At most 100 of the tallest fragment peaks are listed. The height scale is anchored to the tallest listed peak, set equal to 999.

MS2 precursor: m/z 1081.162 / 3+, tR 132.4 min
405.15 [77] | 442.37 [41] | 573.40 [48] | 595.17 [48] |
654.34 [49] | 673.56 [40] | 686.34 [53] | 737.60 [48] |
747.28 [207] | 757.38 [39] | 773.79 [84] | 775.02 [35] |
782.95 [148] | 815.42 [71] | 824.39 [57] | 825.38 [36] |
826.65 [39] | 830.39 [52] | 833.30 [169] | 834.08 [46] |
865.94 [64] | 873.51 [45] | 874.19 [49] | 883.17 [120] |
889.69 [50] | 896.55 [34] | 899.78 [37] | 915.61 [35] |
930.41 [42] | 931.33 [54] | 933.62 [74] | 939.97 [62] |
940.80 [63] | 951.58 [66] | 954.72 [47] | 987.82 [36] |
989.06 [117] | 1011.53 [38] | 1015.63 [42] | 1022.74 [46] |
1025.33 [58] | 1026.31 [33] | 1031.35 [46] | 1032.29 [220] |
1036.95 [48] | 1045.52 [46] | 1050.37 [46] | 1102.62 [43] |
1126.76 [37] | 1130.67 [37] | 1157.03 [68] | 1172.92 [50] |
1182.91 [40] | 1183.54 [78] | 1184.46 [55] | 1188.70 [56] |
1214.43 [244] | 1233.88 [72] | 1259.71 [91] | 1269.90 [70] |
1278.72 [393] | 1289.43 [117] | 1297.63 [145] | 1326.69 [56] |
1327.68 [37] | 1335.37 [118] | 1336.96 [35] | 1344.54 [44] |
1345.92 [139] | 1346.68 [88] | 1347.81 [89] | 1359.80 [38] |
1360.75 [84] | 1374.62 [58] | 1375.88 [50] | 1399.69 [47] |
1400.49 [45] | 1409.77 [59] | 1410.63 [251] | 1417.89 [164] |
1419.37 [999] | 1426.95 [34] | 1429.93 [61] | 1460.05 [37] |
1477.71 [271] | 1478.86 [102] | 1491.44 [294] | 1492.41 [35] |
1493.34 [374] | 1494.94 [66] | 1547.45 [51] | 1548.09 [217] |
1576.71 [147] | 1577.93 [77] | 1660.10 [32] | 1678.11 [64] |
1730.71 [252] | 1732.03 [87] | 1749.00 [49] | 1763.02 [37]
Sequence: (+42.01)-SQFPALEDFDDGLVTAPVDDSKNNTDFLE
Match confidence: 0.99
Alternatives: none
PTMs: acetylation on the N-terminus
Formula: C142H209N33O54
Monoisotopic mass: 3240.4623 Da
Bonds covered: 12 of 28
From protein: Clathrin light chain (clc1, Q9USP6)
Protein positions: 2-30
Species: Schizosaccharomyces pombe
Order not fixed by the main ion series: S1-F3, P4-A5, F9-L13, P17-V18, D19-D26, L28-E29
Annotation: 405.15 [b3] | 573.40 [b5] | 686.34 [b6] | 747.28 [y13++] | 773.79 [y14-H2O++] | 782.95 [y14++] | 815.42 [b7] | 833.30 [y15++] | 883.17 [y16++] | 930.41 [b8] | 1214.43 [y22++] | 1278.72 [y23++] | 1289.43 [b11-H2O] | 1297.63 [y11] | 1335.37 [y24++] | 1410.63 [y26-NH3++ or y26-H2O++] | 1417.89 [b26++] | 1419.37 [y26++] | 1477.71 [b13] | 1478.86 [b13 M+1] | 1491.44 [b27++] | 1548.09 [b28++ or y28-H2O++] | 1576.71 [b14] | 1749.00 [b16]

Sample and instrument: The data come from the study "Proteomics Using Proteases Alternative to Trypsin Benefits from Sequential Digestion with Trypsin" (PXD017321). Biological source: Schizosaccharomyces pombe OY26. Sample conditions: strain: oy26; material: whole cell lysate; extract: in-gel digest with GluC. The digestion used Glu-C. Fragmentation was carried out by CID, with LTQ Orbitrap Elite as the instrument. Fragments were measured at unit resolution, so match them within 0.5 m/z.